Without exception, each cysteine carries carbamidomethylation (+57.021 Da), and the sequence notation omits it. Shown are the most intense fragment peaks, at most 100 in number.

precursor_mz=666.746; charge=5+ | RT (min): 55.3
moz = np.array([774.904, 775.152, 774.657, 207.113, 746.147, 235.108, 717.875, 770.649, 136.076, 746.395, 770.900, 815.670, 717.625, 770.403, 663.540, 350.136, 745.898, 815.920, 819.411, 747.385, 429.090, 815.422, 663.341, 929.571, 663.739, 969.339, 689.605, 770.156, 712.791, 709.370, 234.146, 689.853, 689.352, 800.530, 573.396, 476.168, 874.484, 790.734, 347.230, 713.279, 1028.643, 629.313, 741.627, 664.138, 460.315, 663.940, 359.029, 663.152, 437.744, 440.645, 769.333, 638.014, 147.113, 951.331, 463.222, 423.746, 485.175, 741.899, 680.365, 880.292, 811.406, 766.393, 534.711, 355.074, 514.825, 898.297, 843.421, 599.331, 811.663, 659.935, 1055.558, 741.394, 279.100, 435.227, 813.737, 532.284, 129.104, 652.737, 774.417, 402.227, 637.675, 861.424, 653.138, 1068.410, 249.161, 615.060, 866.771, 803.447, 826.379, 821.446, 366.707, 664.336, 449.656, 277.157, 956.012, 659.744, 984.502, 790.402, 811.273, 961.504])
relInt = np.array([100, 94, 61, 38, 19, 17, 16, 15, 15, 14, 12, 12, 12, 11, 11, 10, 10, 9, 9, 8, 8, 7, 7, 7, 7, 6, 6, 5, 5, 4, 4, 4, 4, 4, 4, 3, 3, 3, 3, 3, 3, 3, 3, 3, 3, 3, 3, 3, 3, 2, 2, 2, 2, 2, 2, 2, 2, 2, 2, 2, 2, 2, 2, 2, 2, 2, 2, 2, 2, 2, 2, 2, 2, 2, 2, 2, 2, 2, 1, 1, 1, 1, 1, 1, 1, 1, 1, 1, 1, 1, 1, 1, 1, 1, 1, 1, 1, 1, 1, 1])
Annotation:
147.11,y1
629.31,y11^2
599.33,y16^3
956.01,y17^2
637.68,y17^3
680.37,y18^3
709.37,y19^3
747.39,y20^3
790.40,y21^3
819.41,y22^3
866.77,y24^3
235.11,b2
350.14,b3
463.22,b4
366.71,b6^2
803.45,b7
402.23,b7^2
874.48,b8
437.74,b8^2
961.50,b9
129.10,y1-H2O
207.11,a2
435.23,a4
663.34,precursor-NH3^5
136.08,Imm-Y
638.01,y17^3 M+1
663.54,precursor-NH3^5 M+1
663.74,precursor-NH3^5 M+2
663.94,precursor-NH3^5 M+3
790.73,y21^3 M+1
Sequences that fit: {"AYDLLRAASENSQDALRVVSTSGEQMKVYK": 0.90}
Chemical formula: C142H233N41O49S | Monoisotopic mass: 3328.6722 Da | Bond coverage: 14 of 29 | Organism: Homo sapiens | Neutral mass: 3328.694 Da

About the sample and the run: Sample: Homo sapiens. Digestion of the proteins employed trypsin. Frag. method: HCD.